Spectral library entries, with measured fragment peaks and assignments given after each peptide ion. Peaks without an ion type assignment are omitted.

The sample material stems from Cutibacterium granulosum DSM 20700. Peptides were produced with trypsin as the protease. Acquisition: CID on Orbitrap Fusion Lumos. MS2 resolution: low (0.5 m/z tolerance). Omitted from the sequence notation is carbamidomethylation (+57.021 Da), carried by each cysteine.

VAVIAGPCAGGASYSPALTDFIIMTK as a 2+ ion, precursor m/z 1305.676
379.26 [0.16] y3
492.25 [0.21] y4
511.40 [0.15] b6
752.45 [0.13] y6
839.51 [0.24] b9
840.58 [0.14] b9+i
867.50 [0.14] y7
953.71 [0.13] b11
968.47 [0.17] y8
969.67 [0.12] y8+i
1024.57 [0.28] b12
1050.83 [0.45] y20(2+)
1079.45 [0.48] y21(2+)
1081.64 [0.15] y9
1249.81 [1.00] y11
1250.78 [0.73] y11+i
1256.74 [0.12] b14-18
1257.75 [0.12] b14-18+i
1274.72 [0.34] b14
1275.71 [0.28] b14+i
1336.85 [0.90] y12
1337.85 [0.78] y12+i
1343.82 [0.15] b15-18
1361.78 [0.37] b15
1362.70 [0.36] b15+i
1499.95 [0.44] y13
1500.98 [0.25] y13+i
1586.96 [0.58] y14
1587.95 [0.67] y14+i
1642.92 [0.18] b18
1644.01 [0.11] b18+i
1657.90 [0.27] y15
1659.02 [0.23] y15+i
1715.03 [0.23] y16
1715.98 [0.28] a19
1771.99 [0.47] y17
1773.07 [0.57] y17+i
1843.05 [0.13] y18
1843.97 [0.19] y18+i
Estimated confidence: very high, 99%